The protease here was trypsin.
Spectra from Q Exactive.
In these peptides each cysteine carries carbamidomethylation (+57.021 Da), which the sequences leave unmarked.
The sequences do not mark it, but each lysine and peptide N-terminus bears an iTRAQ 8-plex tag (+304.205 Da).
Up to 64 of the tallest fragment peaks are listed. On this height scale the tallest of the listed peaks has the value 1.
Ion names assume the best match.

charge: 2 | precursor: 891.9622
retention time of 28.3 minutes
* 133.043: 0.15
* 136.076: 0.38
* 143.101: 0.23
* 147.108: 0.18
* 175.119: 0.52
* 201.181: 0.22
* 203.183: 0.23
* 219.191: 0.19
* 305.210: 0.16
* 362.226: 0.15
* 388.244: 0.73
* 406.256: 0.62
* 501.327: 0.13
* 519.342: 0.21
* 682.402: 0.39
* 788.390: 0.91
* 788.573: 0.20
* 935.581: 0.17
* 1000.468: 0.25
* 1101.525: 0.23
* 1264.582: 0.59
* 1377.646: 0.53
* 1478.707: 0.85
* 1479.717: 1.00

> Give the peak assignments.
  175.12 y1
  788.39 y6
  1000.47 y8
  1101.53 y9
  1264.58 y10
  1377.65 y11
  406.26 b1
  519.34 b2
  682.40 b3
  501.33 b2-H2O
  136.08 Y immonium
  305.21 whole tag

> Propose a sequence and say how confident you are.
TIYTPDSTVYYR
Confidence: 99%
Other candidates: none close

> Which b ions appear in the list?
b1, b2 and b3.